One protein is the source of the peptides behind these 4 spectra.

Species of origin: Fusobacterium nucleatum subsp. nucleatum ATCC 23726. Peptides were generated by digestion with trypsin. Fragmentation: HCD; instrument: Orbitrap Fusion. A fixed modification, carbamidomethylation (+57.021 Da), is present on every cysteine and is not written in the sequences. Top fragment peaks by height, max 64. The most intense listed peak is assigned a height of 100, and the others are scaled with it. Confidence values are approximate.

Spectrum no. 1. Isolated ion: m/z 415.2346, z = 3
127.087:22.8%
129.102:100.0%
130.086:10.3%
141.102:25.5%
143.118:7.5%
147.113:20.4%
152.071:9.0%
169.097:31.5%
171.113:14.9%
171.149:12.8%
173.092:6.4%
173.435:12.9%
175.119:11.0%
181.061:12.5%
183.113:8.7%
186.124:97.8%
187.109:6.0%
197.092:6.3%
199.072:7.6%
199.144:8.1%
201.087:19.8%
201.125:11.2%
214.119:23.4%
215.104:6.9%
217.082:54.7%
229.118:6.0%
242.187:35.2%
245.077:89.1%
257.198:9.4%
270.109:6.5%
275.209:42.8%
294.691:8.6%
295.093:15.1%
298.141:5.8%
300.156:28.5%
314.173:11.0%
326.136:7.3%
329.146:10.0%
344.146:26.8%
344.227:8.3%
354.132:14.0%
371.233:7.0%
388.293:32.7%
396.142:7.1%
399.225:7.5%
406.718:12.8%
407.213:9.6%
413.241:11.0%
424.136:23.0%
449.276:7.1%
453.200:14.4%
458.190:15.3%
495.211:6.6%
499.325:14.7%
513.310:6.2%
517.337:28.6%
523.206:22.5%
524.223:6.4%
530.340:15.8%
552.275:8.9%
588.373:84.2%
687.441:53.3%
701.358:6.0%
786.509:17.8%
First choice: NVDEVVAELKK
Reliability: 99%
Peak labels: 129.102: y1-H2O; 130.086: y1-NH3; 147.113: y1; 186.124: a2; 197.092: b2-NH3; 214.119: b2; 257.198: y2-H2O; 275.209: y2; 294.691: y5²⁺; 300.156: internal VAE; 314.173: internal AEL; 326.136: internal VDE-H2O; 329.146: b3; 344.146: internal VDE; 344.227: y6²⁺; 371.233: internal ELK; 388.293: y3; 399.225: internal EVVA; 413.241: internal VAEL; 449.276: y8-H2O²⁺; 458.190: b4; 499.325: y4-H2O; 517.337: y4; 588.373: y5; 687.441: y6; 786.509: y7

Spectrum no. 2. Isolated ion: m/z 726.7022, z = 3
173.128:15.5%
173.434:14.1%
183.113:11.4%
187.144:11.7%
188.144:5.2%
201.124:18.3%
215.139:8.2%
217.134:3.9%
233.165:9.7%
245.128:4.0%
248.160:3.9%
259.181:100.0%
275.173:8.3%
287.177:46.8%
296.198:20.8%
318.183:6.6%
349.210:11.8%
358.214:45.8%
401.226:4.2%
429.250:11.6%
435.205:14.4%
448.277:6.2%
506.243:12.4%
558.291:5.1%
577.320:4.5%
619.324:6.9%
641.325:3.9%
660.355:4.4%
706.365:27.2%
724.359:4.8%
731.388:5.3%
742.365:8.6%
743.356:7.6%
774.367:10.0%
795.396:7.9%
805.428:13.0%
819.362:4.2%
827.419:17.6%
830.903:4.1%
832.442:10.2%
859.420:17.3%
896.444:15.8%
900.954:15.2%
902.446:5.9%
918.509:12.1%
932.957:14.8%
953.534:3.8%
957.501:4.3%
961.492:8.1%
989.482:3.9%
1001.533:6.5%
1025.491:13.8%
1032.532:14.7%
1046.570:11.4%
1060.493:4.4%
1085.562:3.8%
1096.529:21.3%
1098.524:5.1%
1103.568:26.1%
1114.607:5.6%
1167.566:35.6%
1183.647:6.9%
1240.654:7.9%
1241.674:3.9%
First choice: VTIFGICM[Oxidation]GHQLVSLACGAK
Reliability: 99%
Peak labels: 173.128: a2; 183.113: b2-H2O; 201.124: b2; 275.173: y3; 296.198: b3-H2O; 318.183: internal IFG; 435.205: y4; 506.243: y5; 619.324: y6; 706.365: y7; 742.365: y14-CH4SO²⁺; 774.367: y14²⁺; 805.428: y8; 827.419: y16-CH4SO²⁺; 830.903: y15²⁺; 859.420: y16²⁺; 900.954: y17-CH4SO²⁺; 918.509: y9; 932.957: y17²⁺; 957.501: y18-CH4SO²⁺; 989.482: y18²⁺; 1046.570: y10; 1183.647: y11; 1240.654: y12

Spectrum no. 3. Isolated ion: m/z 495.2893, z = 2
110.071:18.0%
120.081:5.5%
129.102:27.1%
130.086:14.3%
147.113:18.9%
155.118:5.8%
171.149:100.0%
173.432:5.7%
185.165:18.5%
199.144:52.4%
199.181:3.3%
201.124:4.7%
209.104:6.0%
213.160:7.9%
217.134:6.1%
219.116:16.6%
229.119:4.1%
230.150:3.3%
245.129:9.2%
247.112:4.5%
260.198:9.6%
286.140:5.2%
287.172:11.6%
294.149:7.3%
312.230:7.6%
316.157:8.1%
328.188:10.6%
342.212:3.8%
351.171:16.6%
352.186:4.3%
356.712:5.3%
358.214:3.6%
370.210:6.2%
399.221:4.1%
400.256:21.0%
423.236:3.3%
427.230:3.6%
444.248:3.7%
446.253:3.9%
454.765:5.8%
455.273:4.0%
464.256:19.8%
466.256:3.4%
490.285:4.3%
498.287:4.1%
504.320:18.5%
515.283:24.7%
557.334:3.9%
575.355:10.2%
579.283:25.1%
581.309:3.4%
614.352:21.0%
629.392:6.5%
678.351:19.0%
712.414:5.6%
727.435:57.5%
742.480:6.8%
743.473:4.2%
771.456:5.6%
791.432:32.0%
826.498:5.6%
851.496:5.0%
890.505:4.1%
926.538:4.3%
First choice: VVLVDLGM[Oxidation]K
Reliability: 99%
Peak labels: 129.102: y1-H2O; 130.086: y1-NH3; 147.113: y1; 171.149: a2; 185.165: internal VL-CO; 199.144: b2; 201.124: internal DL-CO; 213.160: internal VL; 229.119: internal DL; 230.150: y2-CH4SO; 286.140: internal DLG; 287.172: y3-CH4SO; 294.149: y2; 312.230: b3; 328.188: internal LVD; 351.171: y3; 400.256: y4-CH4SO; 464.256: y4; 515.283: y5-CH4SO; 579.283: y5; 614.352: y6-CH4SO; 678.351: y6; 727.435: y7-CH4SO; 791.432: y7; 890.505: y8
Apparently also in the isolation window: KSDIITLHAPFIK [z=3] - 260.198: y2; 444.248: b4; 504.320: y4; 557.334: b5; 575.355: y5; 712.414: y6

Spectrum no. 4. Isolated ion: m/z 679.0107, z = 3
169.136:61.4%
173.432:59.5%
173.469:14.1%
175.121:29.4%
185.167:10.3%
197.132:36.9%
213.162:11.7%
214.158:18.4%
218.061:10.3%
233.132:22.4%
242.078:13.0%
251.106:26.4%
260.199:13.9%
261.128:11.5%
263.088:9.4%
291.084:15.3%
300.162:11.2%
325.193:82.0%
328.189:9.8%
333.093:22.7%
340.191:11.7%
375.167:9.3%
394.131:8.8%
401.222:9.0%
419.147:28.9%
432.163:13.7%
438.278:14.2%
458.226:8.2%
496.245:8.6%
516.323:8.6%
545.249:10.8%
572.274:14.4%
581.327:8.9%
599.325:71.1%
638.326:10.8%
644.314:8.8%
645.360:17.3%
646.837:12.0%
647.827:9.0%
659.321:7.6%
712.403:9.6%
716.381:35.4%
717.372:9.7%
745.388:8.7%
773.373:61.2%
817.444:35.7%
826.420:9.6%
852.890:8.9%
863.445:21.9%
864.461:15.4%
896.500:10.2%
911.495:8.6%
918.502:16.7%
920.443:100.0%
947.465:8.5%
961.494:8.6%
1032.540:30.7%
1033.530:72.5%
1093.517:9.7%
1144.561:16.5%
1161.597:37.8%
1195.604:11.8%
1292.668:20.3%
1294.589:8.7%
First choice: GCDVIVVPYNTTAEEVLR
Reliability: 99%
Peak labels: 175.121: y1; 218.061: b2; 328.189: internal DVI; 333.093: b3; 375.167: internal PYN; 432.163: b4; 516.323: y4; 545.249: b5; 638.326: y11-NH3²⁺; 644.314: b6; 645.360: y5; 646.837: y11²⁺; 817.444: y7; 918.502: y8; 1032.540: y9; 1195.604: y10; 1292.668: y11

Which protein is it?
Carbamoyl phosphate synthase small chain (carA, Q8RG87).

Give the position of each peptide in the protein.
NVDEVVAELKK (137-147), VVLVDLGMK (173-181), GCDVIVVPYNTTAEEVLR (192-209), VTIFGICMGHQLVSLACGAK (241-260).

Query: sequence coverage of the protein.
Coverage = 58/358 residues = 16%.